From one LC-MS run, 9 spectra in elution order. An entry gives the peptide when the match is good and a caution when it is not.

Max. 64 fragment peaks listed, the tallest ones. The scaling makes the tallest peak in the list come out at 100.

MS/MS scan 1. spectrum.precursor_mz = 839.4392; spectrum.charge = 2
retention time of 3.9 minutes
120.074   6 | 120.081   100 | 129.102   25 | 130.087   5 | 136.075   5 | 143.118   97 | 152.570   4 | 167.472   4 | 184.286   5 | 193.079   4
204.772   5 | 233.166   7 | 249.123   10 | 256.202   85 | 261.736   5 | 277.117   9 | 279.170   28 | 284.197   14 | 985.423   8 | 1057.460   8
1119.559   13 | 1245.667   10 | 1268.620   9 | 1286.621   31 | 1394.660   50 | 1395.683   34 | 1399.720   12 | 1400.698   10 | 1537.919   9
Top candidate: [Carbamidomethyl]-LISTSPEREDTIFL
Reliability: 30%
Ion assignments: imm. F = 120.081, a1 = 143.118, a2 = 256.202, y12 = 1394.660, y12 iso1 = 1395.683, b11 = 1286.621, y2 = 279.170, b2 = 284.197, y9 = 1119.559, b12 = 1399.720, b11-18 = 1268.620

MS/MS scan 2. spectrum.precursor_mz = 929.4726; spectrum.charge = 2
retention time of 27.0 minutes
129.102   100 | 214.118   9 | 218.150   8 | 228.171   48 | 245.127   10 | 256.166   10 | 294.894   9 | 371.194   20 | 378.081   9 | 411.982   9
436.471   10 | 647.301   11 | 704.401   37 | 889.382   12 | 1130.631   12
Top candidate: [Carbamidomethyl]-VVDFEEQLHPFLEAK
Reliability: 35%
Ion assignments: a1 = 129.102, a2 = 228.171, y6 = 704.401, b3 = 371.194, b5 = 647.301, b2 = 256.166, internal PF = 245.127, y2 = 218.150

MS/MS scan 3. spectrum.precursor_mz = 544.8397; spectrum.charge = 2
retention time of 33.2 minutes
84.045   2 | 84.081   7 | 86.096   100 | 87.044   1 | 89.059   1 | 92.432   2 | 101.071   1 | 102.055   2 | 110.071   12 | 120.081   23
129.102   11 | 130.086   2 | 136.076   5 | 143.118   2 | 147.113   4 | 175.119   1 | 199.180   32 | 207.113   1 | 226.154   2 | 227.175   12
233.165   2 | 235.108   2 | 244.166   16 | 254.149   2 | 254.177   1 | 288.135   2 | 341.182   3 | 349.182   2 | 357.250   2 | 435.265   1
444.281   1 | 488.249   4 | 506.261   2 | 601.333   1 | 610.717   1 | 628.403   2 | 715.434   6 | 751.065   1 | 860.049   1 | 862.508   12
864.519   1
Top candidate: LLFSALSLPK
Reliability: 99%
Molecular formula: C53H89N11O13
Cleavages seen: 7 of 9
Protein's organism: Helicobacter pylori
Ion assignments: imm. L/I = 86.096, a2 = 199.180, imm. F = 120.081, y2 = 244.166, b2 = 227.175, y8 = 862.508, y1-18 = 129.102, imm. K-17 = 84.081, y7 = 715.434, y1 = 147.113, y3 = 357.250, y1-17 = 130.086, y2-18 = 226.154, y6 = 628.403, internal FS = 235.108, y4 = 444.281, internal FS-28 = 207.113

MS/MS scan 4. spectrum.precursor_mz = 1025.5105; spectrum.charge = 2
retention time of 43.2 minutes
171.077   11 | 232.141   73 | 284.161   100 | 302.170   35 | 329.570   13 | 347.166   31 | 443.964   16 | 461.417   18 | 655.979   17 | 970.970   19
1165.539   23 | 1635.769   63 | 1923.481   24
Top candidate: STILPEMIGFTYNVHN[Deamidated]GR
Reliability: 90%
Molecular formula: C91H140N24O28S
Cleavages seen: 5 of 17
Protein's organism: Helicobacter pylori
Ion assignments: b3-18 = 284.161, y2 = 232.141, y14 = 1635.769, b3 = 302.170, y3 = 347.166, y10 = 1165.539, b2-18 = 171.077

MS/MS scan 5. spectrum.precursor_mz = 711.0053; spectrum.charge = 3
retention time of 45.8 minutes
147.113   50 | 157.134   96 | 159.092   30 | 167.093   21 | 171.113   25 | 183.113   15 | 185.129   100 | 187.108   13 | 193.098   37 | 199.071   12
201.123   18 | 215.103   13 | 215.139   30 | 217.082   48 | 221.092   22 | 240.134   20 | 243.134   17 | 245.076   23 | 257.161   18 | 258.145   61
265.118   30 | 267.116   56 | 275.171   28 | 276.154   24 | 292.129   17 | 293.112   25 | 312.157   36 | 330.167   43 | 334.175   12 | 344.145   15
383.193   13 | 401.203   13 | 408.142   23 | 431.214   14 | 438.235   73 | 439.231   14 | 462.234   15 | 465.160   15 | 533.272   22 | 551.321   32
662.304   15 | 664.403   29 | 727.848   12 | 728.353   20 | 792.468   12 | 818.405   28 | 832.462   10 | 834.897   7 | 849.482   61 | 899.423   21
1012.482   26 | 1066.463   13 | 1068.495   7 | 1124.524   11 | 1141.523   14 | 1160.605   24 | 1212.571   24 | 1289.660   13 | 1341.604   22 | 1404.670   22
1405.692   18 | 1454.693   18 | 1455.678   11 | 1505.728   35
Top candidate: LGYEDVLEAEH[Carbamidomethyl]GVEAWEK
Reliability: 75%
Ion assignments: y2-18 = 258.145, y1 = 147.113, imm. W = 159.092, y7 = 818.405, y8 = 1012.482, b2 = 171.113, y2 = 276.154, y10 = 1212.571, internal YED = 408.142, y11 = 1341.604, y4 = 533.272, y15^2 = 899.423, y12^2 iso1 = 728.353, y12 = 1454.693, y3 = 462.234, internal EDV = 344.145, y5 = 662.304, internal GYED = 465.160, y9 = 1141.523, y12^2 = 727.848, b3 = 334.175, y12 iso1 = 1455.678, y14^2 = 834.897

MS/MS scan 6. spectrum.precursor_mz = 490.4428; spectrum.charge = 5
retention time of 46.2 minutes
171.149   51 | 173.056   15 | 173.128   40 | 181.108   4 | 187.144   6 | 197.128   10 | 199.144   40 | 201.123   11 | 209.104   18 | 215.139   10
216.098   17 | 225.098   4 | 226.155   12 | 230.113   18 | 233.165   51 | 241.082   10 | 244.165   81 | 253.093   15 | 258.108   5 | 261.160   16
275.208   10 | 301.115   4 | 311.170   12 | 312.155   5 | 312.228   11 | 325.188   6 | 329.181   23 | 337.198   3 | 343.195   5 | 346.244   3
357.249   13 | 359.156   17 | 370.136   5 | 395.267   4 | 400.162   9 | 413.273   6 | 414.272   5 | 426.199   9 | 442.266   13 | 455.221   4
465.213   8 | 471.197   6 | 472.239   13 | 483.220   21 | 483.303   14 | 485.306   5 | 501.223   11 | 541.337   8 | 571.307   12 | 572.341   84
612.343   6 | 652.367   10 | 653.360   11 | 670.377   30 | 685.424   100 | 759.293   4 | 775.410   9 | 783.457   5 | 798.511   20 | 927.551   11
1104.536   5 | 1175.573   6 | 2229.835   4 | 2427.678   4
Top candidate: SLDGAGLFLFDHAAEEYEHAKK
Reliability: 90%
Molecular formula: C111H162N28O35
Cleavages seen: 9 of 21
Protein's organism: Helicobacter pylori
Ion assignments: a2 = 173.128, b6-18 = 483.220, y4 = 483.303, b2 = 201.123, b6 = 501.223, y2 = 275.208, b5-18 = 426.199, y6 = 775.410, y5 = 612.343, y10 = 1175.573, y9 = 1104.536, y3 = 346.244

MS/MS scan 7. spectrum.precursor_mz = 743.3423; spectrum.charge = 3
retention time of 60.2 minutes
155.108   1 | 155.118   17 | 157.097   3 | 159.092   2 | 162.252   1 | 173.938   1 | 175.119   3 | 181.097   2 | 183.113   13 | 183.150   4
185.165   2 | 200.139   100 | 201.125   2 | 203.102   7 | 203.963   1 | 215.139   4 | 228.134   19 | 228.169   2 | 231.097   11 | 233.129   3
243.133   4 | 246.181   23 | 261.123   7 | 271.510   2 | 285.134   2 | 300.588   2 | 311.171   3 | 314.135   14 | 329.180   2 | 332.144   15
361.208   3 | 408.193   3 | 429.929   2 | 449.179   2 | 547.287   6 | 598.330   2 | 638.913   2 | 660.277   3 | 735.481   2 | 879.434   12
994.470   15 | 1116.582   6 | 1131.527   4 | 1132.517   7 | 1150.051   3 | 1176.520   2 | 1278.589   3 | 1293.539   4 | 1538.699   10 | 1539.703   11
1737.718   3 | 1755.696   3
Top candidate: NITETMPYFHN[Deamidated]GQFWDVK
Reliability: 98%
Molecular formula: C103H142N24O30S
Cleavages seen: 10 of 17
Ion assignments: a2 = 200.139, y2 = 246.181, b2 = 228.134, internal TET = 332.144, y8 = 994.470, internal TET-18 = 314.135, y7 = 879.434, y12 iso1 = 1539.703, internal TE = 231.097, y12 = 1538.699, internal TE-28 = 203.102, internal PY = 261.123, y4 = 547.287, y9 = 1131.527, internal IT = 215.139, y3 = 361.208, y10 = 1278.589, internal PY-28 = 233.129, b3-18 = 311.171, internal PYF = 408.193, internal PYFHN[Deamidated] = 660.277, y2-18 = 228.169, b3 = 329.180, internal FWD = 449.179, internal FH = 285.134, imm. W = 159.092

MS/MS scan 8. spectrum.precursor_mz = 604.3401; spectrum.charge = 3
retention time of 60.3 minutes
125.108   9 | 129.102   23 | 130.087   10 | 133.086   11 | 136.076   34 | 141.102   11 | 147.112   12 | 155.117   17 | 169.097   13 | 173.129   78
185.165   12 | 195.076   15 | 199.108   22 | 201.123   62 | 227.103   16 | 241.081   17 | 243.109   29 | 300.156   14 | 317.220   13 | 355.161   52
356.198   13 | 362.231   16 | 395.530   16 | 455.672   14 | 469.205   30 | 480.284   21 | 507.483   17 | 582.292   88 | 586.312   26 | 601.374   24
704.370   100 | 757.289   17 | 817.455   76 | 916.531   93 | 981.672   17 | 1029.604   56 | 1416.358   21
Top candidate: not identified

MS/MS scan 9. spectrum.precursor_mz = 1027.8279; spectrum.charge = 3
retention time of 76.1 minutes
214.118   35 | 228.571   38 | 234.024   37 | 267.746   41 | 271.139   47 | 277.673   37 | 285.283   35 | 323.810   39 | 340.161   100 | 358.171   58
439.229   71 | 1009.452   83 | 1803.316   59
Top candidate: [Carbamidomethyl]-VGGSVFTTAIQIC[Carbamidomethyl]THLGC[Carbamidomethyl]IPTYQDEEK
Reliability: 40%
Ion assignments: b4-18 = 340.161, y8 = 1009.452, b5-18 = 439.229, b4 = 358.171, b3 = 271.139, b2 = 214.118

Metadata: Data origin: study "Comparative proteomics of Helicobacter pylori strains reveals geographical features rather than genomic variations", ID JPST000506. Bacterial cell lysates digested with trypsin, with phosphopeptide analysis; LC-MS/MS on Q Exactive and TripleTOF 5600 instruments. Sample conditions: organism: Helicobacter pylori. The protein sample was treated with trypsin for digestion.